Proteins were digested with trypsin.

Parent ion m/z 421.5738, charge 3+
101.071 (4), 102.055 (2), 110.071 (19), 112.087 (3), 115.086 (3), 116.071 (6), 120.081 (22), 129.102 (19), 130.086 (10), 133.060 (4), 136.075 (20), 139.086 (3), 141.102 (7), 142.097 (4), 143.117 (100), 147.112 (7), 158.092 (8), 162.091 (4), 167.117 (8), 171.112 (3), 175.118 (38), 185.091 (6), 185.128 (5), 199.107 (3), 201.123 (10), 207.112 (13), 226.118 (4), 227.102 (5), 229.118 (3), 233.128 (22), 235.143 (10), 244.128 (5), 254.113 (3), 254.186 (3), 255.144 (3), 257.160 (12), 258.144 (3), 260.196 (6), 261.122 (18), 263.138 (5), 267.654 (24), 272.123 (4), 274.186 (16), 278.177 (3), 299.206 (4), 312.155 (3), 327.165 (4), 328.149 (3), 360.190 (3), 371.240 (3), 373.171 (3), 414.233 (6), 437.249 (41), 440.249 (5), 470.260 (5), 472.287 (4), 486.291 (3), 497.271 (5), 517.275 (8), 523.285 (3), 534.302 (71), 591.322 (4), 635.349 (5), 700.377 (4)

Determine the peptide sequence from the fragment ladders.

Precursor (3+) at m/z 421.5738: neutral mass 1261.700 Da.

y series, C-terminal residue first, counted from water plus a proton (19.018):
y1 175.118: +156.100 = R
y2 274.186: +99.068 = V
y3 437.249: +163.063 = Y
y4 534.302: +97.053 = P
y5 635.349: +101.047 = T
From: last y ion; to: whole peptide (MH+); difference: 627.36 = a stretch that the mass alone does not identify

b series, N-terminal end first, starting from the mass of a proton (1.007):
b1 171.112: +170.105 = L/I with the terminal +57.02
b2 299.206: +128.094 = K
b3 414.233: +115.027 = D

Across the two ladders, b 414.233 to the complement of y 635.349: 214.13 = a gap that may be L/I + T (this step gives no order)

What the steps support is (+57.02)-LKD{214.13}TPYVR; they leave the rest open. L stands for leucine or isoleucine, which have the same mass.

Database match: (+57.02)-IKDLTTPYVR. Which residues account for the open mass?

214.13: LT, 214.132 by calculation
Total: 1261.703 Da calculated, 1261.700 Da from the precursor.

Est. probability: 85%
Ions assigned: 175.118 is y1 +R | 274.186 is y2 +V | 437.249 is y3 +Y | 534.302 is y4 +P | 267.654 is y4^2 | 635.349 is y5 +T | 171.112 is b1 +(+57.02)-I | 299.206 is b2 +K | 414.233 is b3 +D | 158.092 is y1-NH3 | 257.160 is y2-NH3 | 517.275 is y4-NH3 | 360.190 is y6-NH3^2 | 141.102 is b2-H2O^2 | 199.107 is b3-NH3^2 | 143.117 is a1 | 201.123 is int(DL-CO) | 229.118 is int(DL) | 233.128 is int(PY-CO) | 235.143 is int(YV-CO) | 244.128 is int(KD) | 261.122 is int(PY) | 263.138 is int(YV) | 112.087 is imm(R-NH3) | 136.075 is imm(Y)